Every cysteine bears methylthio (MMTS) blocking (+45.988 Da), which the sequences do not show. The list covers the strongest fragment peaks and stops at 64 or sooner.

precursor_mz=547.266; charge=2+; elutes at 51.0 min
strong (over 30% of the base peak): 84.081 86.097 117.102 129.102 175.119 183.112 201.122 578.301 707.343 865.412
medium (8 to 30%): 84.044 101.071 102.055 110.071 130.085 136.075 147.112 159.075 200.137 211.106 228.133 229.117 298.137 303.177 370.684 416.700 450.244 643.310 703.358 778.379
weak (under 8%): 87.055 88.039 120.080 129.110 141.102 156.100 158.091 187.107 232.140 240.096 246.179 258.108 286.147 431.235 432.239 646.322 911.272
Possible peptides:
#1 EVSAEQFQR: 99%
Modifications: none | Monoisotopic mass: 1092.5200 Da | Intensity explained: 51% | Backbone bonds with an ion: 7 of 8 | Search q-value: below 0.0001 | Protein match: Serine/threonine-protein kinase TOR2 (TOR2, P32600) | Location: 118-126 | Measured neutral mass: 1092.517 Da
Interpreted peaks:
ion	m/z
Imm-E-18	84.04
Imm-Q	101.07
a1	102.06
Imm-F	120.08
y1-17	158.09
internal-SA	159.08
y1	175.12
internal-VS	187.11
a2	201.12
b2-18	211.11
b2	229.12
internal-EQ-18	240.10
internal-EQ	258.11
y2-17	286.15
b3-18	298.14
y2	303.18
y3	450.24
y4	578.30
y5	707.34
y6	778.38
y7	865.41

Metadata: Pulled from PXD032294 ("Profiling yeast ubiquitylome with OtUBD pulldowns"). Origin (species): Saccharomyces cerevisiae. Sample conditions: material: whole cell lysate, affinity pulldown eluate; medium: YPD; time: mid-exponential phase. Cleavage enzyme: trypsin. Acquisition instrument: Q Exactive.